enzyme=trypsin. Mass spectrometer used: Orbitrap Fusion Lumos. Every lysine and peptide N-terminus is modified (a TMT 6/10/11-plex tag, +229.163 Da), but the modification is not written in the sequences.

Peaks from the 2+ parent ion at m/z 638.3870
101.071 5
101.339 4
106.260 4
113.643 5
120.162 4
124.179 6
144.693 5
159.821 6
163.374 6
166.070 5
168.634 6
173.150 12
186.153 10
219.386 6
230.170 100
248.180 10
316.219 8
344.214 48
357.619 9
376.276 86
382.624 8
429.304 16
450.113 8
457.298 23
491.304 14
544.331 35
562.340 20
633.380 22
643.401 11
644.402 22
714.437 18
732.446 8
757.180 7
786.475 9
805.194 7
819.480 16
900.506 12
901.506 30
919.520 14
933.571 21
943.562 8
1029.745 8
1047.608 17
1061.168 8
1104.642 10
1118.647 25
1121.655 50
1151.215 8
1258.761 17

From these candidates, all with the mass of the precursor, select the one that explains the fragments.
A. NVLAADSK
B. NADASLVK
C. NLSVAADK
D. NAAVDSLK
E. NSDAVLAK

Candidate C, NLSVAADK. Matched b and y ions stand at 3 for A, 3 for B, 12 for C, 3 for D and 3 for E.

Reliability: firm
Ion assignments: 230.170: whole tag; 316.219: a1; 344.214: b1; 376.276: y1; 429.304: a2; 457.298: b2; 491.304: y2; 544.331: b3; 562.340: y3; 633.380: y4; 643.401: b4; 714.437: b5; 732.446: y5; 819.480: y6; 900.506: b7